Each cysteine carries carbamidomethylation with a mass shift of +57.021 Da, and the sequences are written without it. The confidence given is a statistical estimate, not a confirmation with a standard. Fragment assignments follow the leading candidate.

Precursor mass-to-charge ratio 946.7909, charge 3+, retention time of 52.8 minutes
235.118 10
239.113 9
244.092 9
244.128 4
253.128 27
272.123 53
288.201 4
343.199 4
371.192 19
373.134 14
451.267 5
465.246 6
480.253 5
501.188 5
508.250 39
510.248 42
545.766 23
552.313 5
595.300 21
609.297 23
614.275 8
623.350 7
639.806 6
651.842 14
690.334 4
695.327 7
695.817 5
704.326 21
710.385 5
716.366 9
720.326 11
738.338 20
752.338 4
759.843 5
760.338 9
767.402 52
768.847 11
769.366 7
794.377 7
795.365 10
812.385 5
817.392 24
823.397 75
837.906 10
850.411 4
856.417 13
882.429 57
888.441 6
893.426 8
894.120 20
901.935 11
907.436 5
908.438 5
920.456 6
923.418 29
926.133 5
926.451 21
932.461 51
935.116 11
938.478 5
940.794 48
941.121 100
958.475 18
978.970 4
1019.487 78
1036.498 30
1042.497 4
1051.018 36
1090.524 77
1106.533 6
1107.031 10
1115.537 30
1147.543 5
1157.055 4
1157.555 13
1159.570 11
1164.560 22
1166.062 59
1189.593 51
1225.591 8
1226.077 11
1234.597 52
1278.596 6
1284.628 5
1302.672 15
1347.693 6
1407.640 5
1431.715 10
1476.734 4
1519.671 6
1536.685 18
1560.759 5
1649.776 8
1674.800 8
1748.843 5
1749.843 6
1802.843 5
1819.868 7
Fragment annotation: int. HT (239.113); int. NE (244.092); a2 (244.128); b2 (272.123); y2 (288.201); a3 (343.199); b3 (371.192); int. NEE (373.134); y3 (451.267); a4 (480.253); int. QNEE (501.188); b4 (508.250); y9²⁺ (510.248); y10²⁺ (545.766); y4 (552.313); y11²⁺ (595.300); b5 (609.297); y5 (623.350); b11²⁺ (639.806); y12²⁺ (651.842); b12-H2O²⁺ (695.327); b12-NH3²⁺ (695.817); b12²⁺ (704.326); y6 (710.385); y13²⁺ (716.366); b6-H2O (720.326); b6 (738.338); b13-H2O²⁺ (759.843); b13-NH3²⁺ (760.338); y7 (767.402); b13²⁺ (768.847); b7 (795.365); y22³⁺ (823.397); y15²⁺ (837.906); y23³⁺ (856.417); y8 (882.429); y16-NH3²⁺ (893.426); y16²⁺ (901.935); b8 (923.418); prec-H2O³⁺ (940.794); prec-NH3³⁺ (941.121); y17²⁺ (958.475); b17²⁺ (978.970); y9 (1019.487); b9 (1036.498); y19-NH3²⁺ (1042.497); y19²⁺ (1051.018); y10 (1090.524); y20-H2O²⁺ (1106.533); y20-NH3²⁺ (1107.031); y20²⁺ (1115.537); b10-NH3 (1147.543); y21-H2O²⁺ (1157.055); y21-NH3²⁺ (1157.555); b10 (1164.560); y21²⁺ (1166.062); y11 (1189.593); y22-H2O²⁺ (1225.591); y22-NH3²⁺ (1226.077); y22²⁺ (1234.597); b11 (1278.596); y12 (1302.672); b12 (1407.640); y13 (1431.715); b13-NH3 (1519.671); b13 (1536.685); y14 (1560.759); b14 (1649.776); y15 (1674.800); b15 (1748.843); b15 isotope (1749.843); b16 (1819.868)
Leading candidate: (+43.01)-DLVHTEGQLQNEEIVAHDGSATYLR
How sure: 99%
Other candidates: none
Mods: carbamylation on the N-terminus | Calculated mass: 2837.3580 Da | Protein: Intraflagellar transport protein 25 homolog (IFT25, Q9Y547) | Location: 92-116 | Taxon: Homo sapiens | Residues whose order the peaks leave open: D1-L2, L24-R25

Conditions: The sample under study is from Homo sapiens. Sample details: strain: BT-474; material: cultured breast cancer cells; extract: full proteome, hydrophilic strong anion exchange fractionation; fraction: 22. The proteins were cleaved with trypsin. Precursor fragmentation: HCD.